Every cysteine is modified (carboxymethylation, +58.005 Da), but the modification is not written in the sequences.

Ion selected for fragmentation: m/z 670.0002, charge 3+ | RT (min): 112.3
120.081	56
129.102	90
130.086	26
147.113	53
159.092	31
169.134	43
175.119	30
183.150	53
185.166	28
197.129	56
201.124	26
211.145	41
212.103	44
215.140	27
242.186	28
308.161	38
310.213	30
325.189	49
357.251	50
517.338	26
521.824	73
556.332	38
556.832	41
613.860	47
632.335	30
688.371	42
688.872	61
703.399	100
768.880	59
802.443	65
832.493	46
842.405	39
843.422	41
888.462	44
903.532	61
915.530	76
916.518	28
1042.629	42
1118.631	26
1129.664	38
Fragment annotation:
| m/z | ion |
|---|---|
| 120.081 | Imm-F |
| 129.102 | y1-H2O |
| 130.086 | y1-NH3 |
| 147.113 | y1 |
| 159.092 | Imm-W |
| 212.103 | b2 |
| 308.161 | b3-NH3 |
| 325.189 | b3 |
| 517.338 | y4 |
| 688.371 | y12++ |
| 688.872 | y12++ isotope |
| 768.880 | y13++ |
| 842.405 | y14++ |
| 903.532 | y7 |
| 1118.631 | y9 |
Peptide call: NPLFCGAENTSLWELKK, very high
Modifications: only the fixed ones; Theoretical neutral mass: 2006.9772 Da; Precursor mass error: +0.8 ppm; Share of listed intensity explained: 39%; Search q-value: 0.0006; Source protein: CCAAT/enhancer-binding protein zeta (CEBPZ, Q03701); Organism: Homo sapiens; Residues whose order the peaks leave open: N1-P2, G6-E8, N9-T10, S11-W13, E14-K16

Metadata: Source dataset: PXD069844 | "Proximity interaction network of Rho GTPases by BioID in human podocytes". Organism: Homo sapiens. Recorded for this sample: material: immortalized podocytes, streptavidin pulldown; treatment: BioID bait Cdc42; genotype: wild type. The protein sample was treated with trypsin for digestion. The spectra were recorded on Orbitrap Fusion.